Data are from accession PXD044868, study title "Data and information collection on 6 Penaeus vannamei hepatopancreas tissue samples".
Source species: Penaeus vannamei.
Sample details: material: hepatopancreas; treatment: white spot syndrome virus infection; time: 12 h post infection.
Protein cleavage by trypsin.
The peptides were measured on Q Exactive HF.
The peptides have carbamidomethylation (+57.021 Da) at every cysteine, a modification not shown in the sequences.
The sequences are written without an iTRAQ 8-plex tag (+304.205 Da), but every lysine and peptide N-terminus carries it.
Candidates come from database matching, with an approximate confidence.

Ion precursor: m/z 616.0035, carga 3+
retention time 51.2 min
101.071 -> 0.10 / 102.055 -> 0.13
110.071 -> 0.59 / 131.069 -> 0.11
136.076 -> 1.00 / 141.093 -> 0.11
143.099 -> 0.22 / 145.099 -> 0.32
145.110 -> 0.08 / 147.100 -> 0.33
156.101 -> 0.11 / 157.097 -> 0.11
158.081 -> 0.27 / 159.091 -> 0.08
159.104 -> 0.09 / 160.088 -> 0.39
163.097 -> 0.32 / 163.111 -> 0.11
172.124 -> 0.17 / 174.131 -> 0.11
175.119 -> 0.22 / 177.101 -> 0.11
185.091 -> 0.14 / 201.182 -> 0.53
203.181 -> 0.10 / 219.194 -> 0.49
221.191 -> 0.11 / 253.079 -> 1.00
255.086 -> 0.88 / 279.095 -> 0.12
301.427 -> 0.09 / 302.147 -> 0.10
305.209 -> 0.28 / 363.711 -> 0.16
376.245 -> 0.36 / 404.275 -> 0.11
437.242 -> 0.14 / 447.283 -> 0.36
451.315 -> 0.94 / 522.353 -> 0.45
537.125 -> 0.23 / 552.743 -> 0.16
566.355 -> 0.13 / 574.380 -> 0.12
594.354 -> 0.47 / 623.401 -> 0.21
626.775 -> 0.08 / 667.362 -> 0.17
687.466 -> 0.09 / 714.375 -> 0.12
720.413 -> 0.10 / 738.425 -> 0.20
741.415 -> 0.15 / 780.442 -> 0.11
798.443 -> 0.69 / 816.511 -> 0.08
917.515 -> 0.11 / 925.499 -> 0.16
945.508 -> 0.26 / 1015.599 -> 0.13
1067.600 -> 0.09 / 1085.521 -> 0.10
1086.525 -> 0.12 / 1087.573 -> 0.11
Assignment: AAFFGFYDTAK
Estimated confidence: 99%
Modified residues: only the fixed ones
Elemental formula: C75[13C]14H128N18[15N]2O22
Calculated monoisotopic mass: 1844.9922 Da
Mass error: -1.9 ppm
Explained intensity: 38%
Residues whose order the peaks leave open: none
Fragment ions:
101.071 -> 0.10 ? / 102.055 -> 0.13 ?
110.071 -> 0.59 ? / 131.069 -> 0.11 ?
136.076 -> 1.00 Imm-Y / 141.093 -> 0.11 ?
143.099 -> 0.22 ? / 145.099 -> 0.32 ?
145.110 -> 0.08 ? / 147.100 -> 0.33 ?
156.101 -> 0.11 ? / 157.097 -> 0.11 ?
158.081 -> 0.27 ? / 159.091 -> 0.08 ?
159.104 -> 0.09 ? / 160.088 -> 0.39 ?
163.097 -> 0.32 ? / 163.111 -> 0.11 ?
172.124 -> 0.17 ? / 174.131 -> 0.11 ?
175.119 -> 0.22 ? / 177.101 -> 0.11 ?
185.091 -> 0.14 ? / 201.182 -> 0.53 ?
203.181 -> 0.10 ? / 219.194 -> 0.49 ?
221.191 -> 0.11 ? / 253.079 -> 1.00 ?
255.086 -> 0.88 ? / 279.095 -> 0.12 ?
301.427 -> 0.09 ? / 302.147 -> 0.10 ?
305.209 -> 0.28 tag ion / 363.711 -> 0.16 ?
376.245 -> 0.36 b1 / 404.275 -> 0.11 ?
437.242 -> 0.14 ? / 447.283 -> 0.36 b2
451.315 -> 0.94 y1 / 522.353 -> 0.45 y2
537.125 -> 0.23 ? / 552.743 -> 0.16 ?
566.355 -> 0.13 a3 / 574.380 -> 0.12 ?
594.354 -> 0.47 b3 / 623.401 -> 0.21 y3
626.775 -> 0.08 ? / 667.362 -> 0.17 ?
687.466 -> 0.09 ? / 714.375 -> 0.12 ?
720.413 -> 0.10 y4-H2O / 738.425 -> 0.20 y4
741.415 -> 0.15 b4 / 780.442 -> 0.11 b5-H2O
798.443 -> 0.69 b5 / 816.511 -> 0.08 ?
917.515 -> 0.11 a6 / 925.499 -> 0.16 ?
945.508 -> 0.26 b6 / 1015.599 -> 0.13 ?
1067.600 -> 0.09 ? / 1085.521 -> 0.10 ?
1086.525 -> 0.12 ? / 1087.573 -> 0.11 y7-H2O